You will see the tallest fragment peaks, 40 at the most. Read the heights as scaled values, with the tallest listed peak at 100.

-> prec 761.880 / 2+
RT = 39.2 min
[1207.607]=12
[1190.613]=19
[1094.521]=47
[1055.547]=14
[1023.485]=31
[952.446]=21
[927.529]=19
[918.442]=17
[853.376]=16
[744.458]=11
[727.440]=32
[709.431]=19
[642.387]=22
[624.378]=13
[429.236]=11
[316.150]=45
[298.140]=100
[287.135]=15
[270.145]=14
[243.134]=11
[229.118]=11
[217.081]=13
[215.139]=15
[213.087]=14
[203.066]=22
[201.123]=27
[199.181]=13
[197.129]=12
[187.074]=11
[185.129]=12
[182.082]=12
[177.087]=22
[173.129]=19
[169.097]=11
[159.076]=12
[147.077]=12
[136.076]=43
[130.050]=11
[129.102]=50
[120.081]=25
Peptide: DSLLAAVRDNYQSA
Est. probability: 99%
Mods: none
Chemical formula: C64H103N19O24
Matched intensity: 55%
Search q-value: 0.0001
Precursor neutral mass: 1521.745 Da
Specificity: one end was not made by the enzyme
Residues the ladder does not order: D1-S2, R8-N10, Y11-Q12, S13-A14
Annotated peaks:
[1207.607]=12 y11+
[1190.613]=19 ?
[1094.521]=47 y10+
[1055.547]=14 b10+
[1023.485]=31 y9+
[952.446]=21 y8+
[927.529]=19 ?
[918.442]=17 ?
[853.376]=16 y7+
[744.458]=11 ?
[727.440]=32 ?
[709.431]=19 ?
[642.387]=22 ?
[624.378]=13 ?
[429.236]=11 b4+
[316.150]=45 b3+
[298.140]=100 b3-H2O+
[287.135]=15 y3-H2O+
[270.145]=14 ?
[243.134]=11 ?
[229.118]=11 ?
[217.081]=13 ?
[215.139]=15 ?
[213.087]=14 ?
[203.066]=22 b2+
[201.123]=27 SL internal
[199.181]=13 ?
[197.129]=12 ?
[187.074]=11 ?
[185.129]=12 LA internal
[182.082]=12 ?
[177.087]=22 y2+
[173.129]=19 SL-CO internal
[169.097]=11 ?
[159.076]=12 y2-H2O+
[147.077]=12 ?
[136.076]=43 Imm-Y
[130.050]=11 ?
[129.102]=50 ?
[120.081]=25 ?

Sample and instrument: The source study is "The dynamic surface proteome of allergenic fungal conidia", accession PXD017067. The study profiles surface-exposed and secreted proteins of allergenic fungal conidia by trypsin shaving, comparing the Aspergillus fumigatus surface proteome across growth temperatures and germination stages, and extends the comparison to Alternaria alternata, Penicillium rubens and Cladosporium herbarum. Sample details: organism: Alternaria alternata; material: resting conidia. The enzyme used for digestion was trypsin. For these measurements the instrument was Q Exactive.